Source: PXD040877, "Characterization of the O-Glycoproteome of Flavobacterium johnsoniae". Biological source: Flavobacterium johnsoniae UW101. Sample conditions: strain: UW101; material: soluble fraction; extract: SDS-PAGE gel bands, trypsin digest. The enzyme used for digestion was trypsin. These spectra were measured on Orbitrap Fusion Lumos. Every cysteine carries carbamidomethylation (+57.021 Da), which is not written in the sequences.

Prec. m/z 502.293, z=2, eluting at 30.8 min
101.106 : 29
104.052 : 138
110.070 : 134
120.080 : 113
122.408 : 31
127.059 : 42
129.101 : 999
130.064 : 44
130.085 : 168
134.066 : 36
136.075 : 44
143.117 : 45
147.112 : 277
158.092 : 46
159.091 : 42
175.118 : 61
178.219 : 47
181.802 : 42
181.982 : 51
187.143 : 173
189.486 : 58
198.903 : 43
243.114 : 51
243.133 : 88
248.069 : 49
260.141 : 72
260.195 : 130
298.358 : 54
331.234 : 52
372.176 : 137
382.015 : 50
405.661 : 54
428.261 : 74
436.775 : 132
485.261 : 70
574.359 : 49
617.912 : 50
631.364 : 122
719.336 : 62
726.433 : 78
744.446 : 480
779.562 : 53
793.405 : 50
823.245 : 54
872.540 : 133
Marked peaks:
101.106  imm(K)
104.052  imm(M)
129.101  y1-H2O
130.085  y1-NH3
147.112  y1
243.114  b2-NH3
260.141  b2
260.195  y2
372.176  internal LEE
428.261  y7-NH3++
436.775  y7++
485.261  internal LEEL
631.364  y5
726.433  y6-H2O
744.446  y6
872.540  y7
Proposed peptide: MKLEELLK 0.98
Calculated mass: 1002.5784 Da | Intensity explained: 64%